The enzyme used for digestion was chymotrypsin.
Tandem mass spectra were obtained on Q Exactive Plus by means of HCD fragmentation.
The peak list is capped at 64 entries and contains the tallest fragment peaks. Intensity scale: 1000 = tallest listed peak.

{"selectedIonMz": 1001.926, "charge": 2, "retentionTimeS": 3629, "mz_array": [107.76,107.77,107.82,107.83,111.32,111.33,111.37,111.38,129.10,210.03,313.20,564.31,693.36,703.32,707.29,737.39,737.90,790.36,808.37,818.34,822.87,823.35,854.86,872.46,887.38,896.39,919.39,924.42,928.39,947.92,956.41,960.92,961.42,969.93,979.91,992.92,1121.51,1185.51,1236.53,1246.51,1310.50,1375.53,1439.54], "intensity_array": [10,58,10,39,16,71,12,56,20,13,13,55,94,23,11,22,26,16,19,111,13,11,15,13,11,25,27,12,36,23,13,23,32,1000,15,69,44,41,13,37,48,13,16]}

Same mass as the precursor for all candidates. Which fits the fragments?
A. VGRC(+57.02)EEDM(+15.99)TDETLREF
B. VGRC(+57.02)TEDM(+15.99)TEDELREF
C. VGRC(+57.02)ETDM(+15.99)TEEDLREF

Choose B, VGRC(+57.02)TEDM(+15.99)TEDELREF.

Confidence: 99%
Assignments:
a2: 129.10
b3: 313.20
y4: 564.31
y5: 693.36
b6: 703.32
y6: 808.37
b7: 818.34
b14(2+): 854.86
b15(2+): 919.39
precursor-64(2+): 969.93
precursor-18(2+): 992.92
y9-64: 1121.51
y9: 1185.51
y10-64: 1236.53
b11-64: 1246.51
b11: 1310.50
b12-64: 1375.53
b12: 1439.54